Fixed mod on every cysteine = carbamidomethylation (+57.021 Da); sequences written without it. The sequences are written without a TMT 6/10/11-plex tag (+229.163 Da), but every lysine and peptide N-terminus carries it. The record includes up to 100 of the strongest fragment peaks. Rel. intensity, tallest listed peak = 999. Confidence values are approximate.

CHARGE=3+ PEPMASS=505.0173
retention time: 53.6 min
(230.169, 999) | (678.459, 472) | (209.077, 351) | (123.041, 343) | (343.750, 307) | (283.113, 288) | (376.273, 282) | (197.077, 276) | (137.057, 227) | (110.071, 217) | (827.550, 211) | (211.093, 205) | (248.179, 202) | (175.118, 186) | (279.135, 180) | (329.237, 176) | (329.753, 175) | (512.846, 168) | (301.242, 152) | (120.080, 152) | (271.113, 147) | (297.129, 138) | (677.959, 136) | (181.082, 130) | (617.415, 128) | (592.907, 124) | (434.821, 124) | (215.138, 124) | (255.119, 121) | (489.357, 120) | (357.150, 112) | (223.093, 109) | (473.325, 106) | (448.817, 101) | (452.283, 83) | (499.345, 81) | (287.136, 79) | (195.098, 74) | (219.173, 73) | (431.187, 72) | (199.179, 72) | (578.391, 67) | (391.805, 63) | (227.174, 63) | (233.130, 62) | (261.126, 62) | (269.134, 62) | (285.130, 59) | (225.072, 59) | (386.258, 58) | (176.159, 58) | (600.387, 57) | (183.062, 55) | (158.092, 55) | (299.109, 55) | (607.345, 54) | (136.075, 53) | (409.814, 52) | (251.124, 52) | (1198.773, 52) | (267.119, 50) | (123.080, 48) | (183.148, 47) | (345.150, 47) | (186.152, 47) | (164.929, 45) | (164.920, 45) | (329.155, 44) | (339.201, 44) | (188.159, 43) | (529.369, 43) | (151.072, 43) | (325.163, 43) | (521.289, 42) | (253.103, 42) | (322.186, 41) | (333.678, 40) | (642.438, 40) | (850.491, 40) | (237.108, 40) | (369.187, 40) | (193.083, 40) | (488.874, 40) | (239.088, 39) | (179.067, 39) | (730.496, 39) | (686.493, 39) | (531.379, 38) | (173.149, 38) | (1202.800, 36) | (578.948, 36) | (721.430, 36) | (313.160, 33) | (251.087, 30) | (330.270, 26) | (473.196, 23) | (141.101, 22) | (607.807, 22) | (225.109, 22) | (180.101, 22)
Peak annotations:
ion	m/z
intact tag	230.169
a1	301.242
b1	329.237
b2++	343.750
y1	376.273
b4++	448.817
y2	489.357
prec-NH3+++	499.345
b5++	512.846
y6++	592.907
y3-NH3	600.387
y3	617.415
b2	686.493
y4	730.496
y5	827.550
Best candidate: VKPIQLK
Certainty: 0.99
Chemical formula: C63[13C]12H132N13[15N]3O15
Error: -4.7 ppm
Explained intensity: 29%
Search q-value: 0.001

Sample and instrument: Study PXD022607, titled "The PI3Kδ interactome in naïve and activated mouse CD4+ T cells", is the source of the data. The sample was sourced from Mus musculus. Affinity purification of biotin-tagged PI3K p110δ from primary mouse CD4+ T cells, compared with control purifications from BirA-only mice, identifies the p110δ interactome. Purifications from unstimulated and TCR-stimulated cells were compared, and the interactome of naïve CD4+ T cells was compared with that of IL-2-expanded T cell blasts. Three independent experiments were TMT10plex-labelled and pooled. Sample details: material: CD4+ T cell blasts; extract: streptavidin affinity purification; mixed: p110δ-AviTag vs control pull-down, unstimulated vs TCR-stimulated. Digestion of the proteins employed trypsin. Fragment spectra were generated by HCD and measured on Q Exactive Plus.